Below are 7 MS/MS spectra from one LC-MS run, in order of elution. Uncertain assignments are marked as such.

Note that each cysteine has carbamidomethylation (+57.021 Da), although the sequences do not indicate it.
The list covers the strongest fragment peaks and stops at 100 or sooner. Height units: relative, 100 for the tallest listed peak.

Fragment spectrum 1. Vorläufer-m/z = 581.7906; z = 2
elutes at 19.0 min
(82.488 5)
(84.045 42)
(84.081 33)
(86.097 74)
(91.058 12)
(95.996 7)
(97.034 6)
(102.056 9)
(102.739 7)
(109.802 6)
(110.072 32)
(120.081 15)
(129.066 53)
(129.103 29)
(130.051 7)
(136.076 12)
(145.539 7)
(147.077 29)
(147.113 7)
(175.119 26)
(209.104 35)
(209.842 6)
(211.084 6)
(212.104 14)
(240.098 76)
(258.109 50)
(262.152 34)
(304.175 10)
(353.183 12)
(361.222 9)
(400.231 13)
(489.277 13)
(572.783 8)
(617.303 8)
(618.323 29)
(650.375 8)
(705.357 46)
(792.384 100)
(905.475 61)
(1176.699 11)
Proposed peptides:
1. Q(deam)QLSSEQVSR (confidence 60%)
2. QQ(deam)LSSEQVSR (confidence 40%)
The site of the modification is ambiguous.
From protein: RNA-binding protein 28 (RBM28, Q9NW13)
Annotated peaks (best match): {"792.384": "y(7)", "240.098": "b(2)-H2O", "86.097": "L/I immonium", "905.475": "y(8)", "258.109": "b(2)", "705.357": "y(6)", "84.045": "E-H2O immonium", "262.152": "y(2)", "618.323": "y(5)", "175.119": "y(1)", "489.277": "y(4)", "353.183": "y(6)²⁺", "361.222": "y(3)", "102.056": "a(1)", "572.783": "prec-H2O²⁺"}

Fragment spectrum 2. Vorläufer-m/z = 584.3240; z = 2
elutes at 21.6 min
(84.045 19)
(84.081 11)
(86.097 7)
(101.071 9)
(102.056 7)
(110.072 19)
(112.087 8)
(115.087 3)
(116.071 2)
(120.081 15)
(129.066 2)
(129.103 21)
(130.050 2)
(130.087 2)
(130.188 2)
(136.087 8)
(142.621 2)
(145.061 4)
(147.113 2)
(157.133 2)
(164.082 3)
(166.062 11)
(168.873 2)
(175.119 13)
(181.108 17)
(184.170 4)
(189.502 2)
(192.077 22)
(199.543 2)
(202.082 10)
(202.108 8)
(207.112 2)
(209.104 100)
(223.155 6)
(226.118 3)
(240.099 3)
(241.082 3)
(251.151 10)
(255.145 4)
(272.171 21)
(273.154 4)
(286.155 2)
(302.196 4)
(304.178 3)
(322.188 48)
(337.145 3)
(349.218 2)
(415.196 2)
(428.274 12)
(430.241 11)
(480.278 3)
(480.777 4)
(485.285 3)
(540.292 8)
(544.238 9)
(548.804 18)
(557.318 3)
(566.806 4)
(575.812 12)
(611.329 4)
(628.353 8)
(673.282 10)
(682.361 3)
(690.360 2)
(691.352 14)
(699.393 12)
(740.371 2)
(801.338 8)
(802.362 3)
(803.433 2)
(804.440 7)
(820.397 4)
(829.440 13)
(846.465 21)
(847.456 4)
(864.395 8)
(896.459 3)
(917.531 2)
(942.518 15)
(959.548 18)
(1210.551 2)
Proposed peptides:
1. AHLFAAERPR (confidence 99%)
Elemental formula: C52H82N18O13
Matched intensity: 64%
From protein: T-box transcription factor TBX3 (TBX3, O15119)
Annotated peaks: {"209.104": "b(2)", "322.188": "b(3)", "846.465": "y(7)", "272.171": "y(2)", "110.072": "H immonium", "84.045": "E-H2O immonium", "959.548": "y(8)", "548.804": "y(9)²⁺", "181.108": "a(2)", "120.081": "F immonium", "942.518": "y(8)-NH3", "829.440": "y(7)-NH3", "175.119": "y(1)", "428.274": "y(3)", "575.812": "prec-NH3²⁺", "699.393": "y(6)", "251.151": "int(HL)", "628.353": "y(5)", "112.087": "R-NH3 immonium", "540.292": "b(5)", "86.097": "L/I immonium", "102.056": "E immonium", "223.155": "int(HL-CO)", "255.145": "y(2)-NH3", "480.777": "y(8)²⁺ 13C", "611.329": "b(6)", "682.361": "y(6)-NH3", "304.178": "b(3)-H2O", "480.278": "y(8)²⁺", "896.459": "b(8)", "557.318": "y(4)", "740.371": "b(7)"}
Apparently also in the isolation window: REEEEQQEGGFASPR, 3+, precursor 583.60. Ions: b(3) 415.196, y(4) 430.241, b(4) 544.238, b(5) 673.282, y(7) 691.352, b(6) 801.338, y(8) 820.397

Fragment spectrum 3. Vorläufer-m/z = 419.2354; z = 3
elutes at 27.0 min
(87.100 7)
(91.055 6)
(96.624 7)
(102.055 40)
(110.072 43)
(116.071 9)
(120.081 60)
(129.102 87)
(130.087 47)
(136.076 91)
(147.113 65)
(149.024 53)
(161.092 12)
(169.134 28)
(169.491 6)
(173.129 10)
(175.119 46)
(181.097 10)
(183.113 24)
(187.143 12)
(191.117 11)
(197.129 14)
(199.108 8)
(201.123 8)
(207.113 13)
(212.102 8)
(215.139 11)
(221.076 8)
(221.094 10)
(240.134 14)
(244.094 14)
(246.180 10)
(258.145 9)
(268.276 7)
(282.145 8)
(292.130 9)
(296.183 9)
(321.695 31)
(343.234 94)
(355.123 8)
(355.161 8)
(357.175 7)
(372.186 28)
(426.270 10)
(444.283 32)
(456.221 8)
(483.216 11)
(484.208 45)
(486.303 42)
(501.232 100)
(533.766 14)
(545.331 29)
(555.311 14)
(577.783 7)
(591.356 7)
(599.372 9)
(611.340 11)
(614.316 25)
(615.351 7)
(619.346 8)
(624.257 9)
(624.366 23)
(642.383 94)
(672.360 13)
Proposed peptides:
1. KENELPTTPVK (confidence 99%)
Elemental formula: C55H94N14O19
Matched intensity: 58%
From protein: Deformed epidermal autoregulatory factor 1 homolog (DEAF1, O75398)
Annotated peaks: {"501.232": "b(4)", "642.383": "y(6)", "343.234": "y(3)", "129.102": "y(1)-H2O", "147.113": "y(1)", "130.087": "y(1)-NH3", "484.208": "b(4)-NH3", "102.055": "E immonium", "444.283": "y(4)", "321.695": "y(6)²⁺", "545.331": "y(5)", "372.186": "b(3)", "169.134": "int(PV-CO)", "614.316": "b(5)", "624.366": "y(6)-H2O", "244.094": "int(EN)", "197.129": "int(PV)", "240.134": "b(2)-H2O", "483.216": "b(4)-H2O", "246.180": "y(2)", "426.270": "y(4)-H2O", "181.097": "int(PT-H2O)", "258.145": "b(2)", "355.161": "b(3)-NH3", "199.108": "int(PT)", "357.175": "int(NEL)"}

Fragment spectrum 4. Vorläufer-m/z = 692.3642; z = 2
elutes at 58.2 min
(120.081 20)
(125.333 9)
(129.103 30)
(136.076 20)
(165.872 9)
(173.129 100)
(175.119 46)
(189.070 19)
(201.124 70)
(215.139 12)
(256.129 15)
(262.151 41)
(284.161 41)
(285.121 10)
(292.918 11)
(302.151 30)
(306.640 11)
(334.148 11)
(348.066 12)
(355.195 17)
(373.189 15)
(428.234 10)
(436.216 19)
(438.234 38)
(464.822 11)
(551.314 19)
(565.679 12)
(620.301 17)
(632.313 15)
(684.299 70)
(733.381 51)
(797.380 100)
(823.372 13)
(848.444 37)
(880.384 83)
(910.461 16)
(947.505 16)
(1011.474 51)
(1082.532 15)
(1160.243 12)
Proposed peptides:
1. SLTATILTM(ox)SSSR (confidence 99%)
Elemental formula: C56H102N16O22S
Matched intensity: 52%
From protein: Class A basic helix-loop-helix protein 15 (BHLHA15, Q7RTS1)
Annotated peaks: {"173.129": "a(2)", "797.380": "y(7)", "201.124": "b(2)", "684.299": "y(6)", "733.381": "y(7)-CH4SO", "175.119": "y(1)", "284.161": "b(3)-H2O", "262.151": "y(2)", "436.216": "y(4)", "355.195": "b(4)-H2O", "620.301": "y(6)-CH4SO", "910.461": "y(8)", "215.139": "int(LT)"}

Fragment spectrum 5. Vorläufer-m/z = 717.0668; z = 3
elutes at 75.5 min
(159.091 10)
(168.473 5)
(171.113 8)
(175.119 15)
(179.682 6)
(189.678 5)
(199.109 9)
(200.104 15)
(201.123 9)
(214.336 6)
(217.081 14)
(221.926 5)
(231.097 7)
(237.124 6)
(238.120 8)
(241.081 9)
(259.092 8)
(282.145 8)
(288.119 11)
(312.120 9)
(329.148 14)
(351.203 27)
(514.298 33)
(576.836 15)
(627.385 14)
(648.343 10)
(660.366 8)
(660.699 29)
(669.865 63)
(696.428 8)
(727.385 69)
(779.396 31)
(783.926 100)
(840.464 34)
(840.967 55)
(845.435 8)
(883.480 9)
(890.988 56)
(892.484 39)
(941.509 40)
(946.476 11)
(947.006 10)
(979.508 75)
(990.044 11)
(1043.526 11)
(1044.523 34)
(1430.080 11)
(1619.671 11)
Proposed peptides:
1. LGPTTLLN(deam)GELRPYHTPLR (confidence 99%)
Elemental formula: C97H157N27O28
Matched intensity: 60%
From protein: Uncharacterized protein KIAA1671 (KIAA1671, Q9BY89)
Annotated peaks: {"783.926": "y(13)²⁺", "979.508": "b(10)-H2O", "727.385": "y(12)²⁺", "669.865": "y(11)²⁺", "890.988": "y(15)²⁺", "840.967": "y(14)²⁺ 13C", "941.509": "y(16)²⁺", "840.464": "y(14)²⁺", "351.203": "b(4)-H2O", "576.836": "y(9)²⁺", "175.119": "y(1)", "990.044": "y(17)²⁺", "883.480": "y(7)", "199.109": "int(PT)", "696.428": "b(7)", "660.366": "y(17)³⁺", "171.113": "b(2)"}

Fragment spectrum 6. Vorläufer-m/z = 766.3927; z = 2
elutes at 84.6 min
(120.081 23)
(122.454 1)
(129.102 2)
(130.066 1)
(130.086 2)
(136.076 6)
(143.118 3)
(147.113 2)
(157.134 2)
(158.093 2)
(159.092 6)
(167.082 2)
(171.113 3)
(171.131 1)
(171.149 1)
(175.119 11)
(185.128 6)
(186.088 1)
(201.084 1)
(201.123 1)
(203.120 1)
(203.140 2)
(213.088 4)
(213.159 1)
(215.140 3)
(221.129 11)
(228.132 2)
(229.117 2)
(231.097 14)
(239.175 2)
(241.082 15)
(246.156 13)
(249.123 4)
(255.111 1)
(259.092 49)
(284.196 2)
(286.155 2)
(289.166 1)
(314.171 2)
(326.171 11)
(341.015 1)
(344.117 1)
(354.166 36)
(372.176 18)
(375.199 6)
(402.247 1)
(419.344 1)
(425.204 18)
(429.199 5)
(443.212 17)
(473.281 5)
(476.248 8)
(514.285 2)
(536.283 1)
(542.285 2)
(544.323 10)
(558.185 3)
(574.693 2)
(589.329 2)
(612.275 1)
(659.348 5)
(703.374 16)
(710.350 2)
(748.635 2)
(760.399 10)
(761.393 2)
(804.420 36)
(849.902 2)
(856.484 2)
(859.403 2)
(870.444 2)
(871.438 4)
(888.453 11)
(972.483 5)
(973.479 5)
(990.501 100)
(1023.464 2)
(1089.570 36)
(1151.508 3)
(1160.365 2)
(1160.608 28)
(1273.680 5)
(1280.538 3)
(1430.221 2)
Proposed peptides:
1. EEIAVWTNLTEAR (confidence 99%)
Elemental formula: C67H106N18O23
Matched intensity: 74%
Annotated peaks: {"990.501": "y(8)", "259.092": "b(2)", "354.166": "b(3)-H2O", "804.420": "y(7)", "1089.570": "y(9)", "1160.608": "y(10)", "425.204": "b(4)-H2O", "372.176": "b(3)", "443.212": "b(4)", "703.374": "y(6)", "241.082": "b(2)-H2O", "231.097": "a(2)", "246.156": "y(2)", "175.119": "y(1)", "476.248": "y(4)", "185.128": "int(IA)", "159.092": "W immonium", "375.199": "y(3)", "973.479": "y(8)-NH3", "972.483": "y(8)-H2O", "1273.680": "y(11)", "215.140": "int(LT)", "143.118": "int(AV-CO)", "171.113": "int(AV)", "314.171": "int(EIA)", "542.285": "b(5)", "284.196": "int(IAV)", "514.285": "a(5)", "589.329": "y(5)", "286.155": "int(VW)", "710.350": "b(6)-H2O", "228.132": "int(NL)", "157.134": "int(IA-CO)", "158.093": "y(1)-NH3", "536.283": "y(9)-H2O²⁺"}

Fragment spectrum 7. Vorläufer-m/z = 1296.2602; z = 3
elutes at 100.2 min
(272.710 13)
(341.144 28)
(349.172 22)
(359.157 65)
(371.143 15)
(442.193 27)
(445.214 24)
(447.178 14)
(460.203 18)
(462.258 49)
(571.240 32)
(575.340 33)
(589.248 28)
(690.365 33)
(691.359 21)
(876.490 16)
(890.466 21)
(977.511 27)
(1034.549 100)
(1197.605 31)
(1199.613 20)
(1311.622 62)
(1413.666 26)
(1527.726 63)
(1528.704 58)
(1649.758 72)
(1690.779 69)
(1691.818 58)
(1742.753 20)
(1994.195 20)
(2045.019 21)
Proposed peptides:
1. TEQTEPSIM(ox)NTWKDENYLYDTNYGSTVDLLDSK (confidence 90%)
Elemental formula: C168H252N40O64S
Matched intensity: 73%
From protein: ETS homologous factor (EHF, Q9NZC4)
Annotated peaks: {"1034.549": "y(10)", "1649.758": "y(28)²⁺", "1690.779": "y(15)", "359.157": "b(3)", "1527.726": "y(14)", "1311.622": "y(12)", "462.258": "y(4)", "575.340": "y(5)", "690.365": "y(6)", "571.240": "b(5)-H2O", "1197.605": "y(11)", "341.144": "b(3)-H2O", "589.248": "b(5)", "977.511": "y(9)", "442.193": "b(4)-H2O", "445.214": "int(PSIM(ox))", "349.172": "y(3)", "890.466": "y(8)", "460.203": "b(4)"}

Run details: Sample from Homo sapiens. Cleaved with trypsin. Fragmentation | HCD.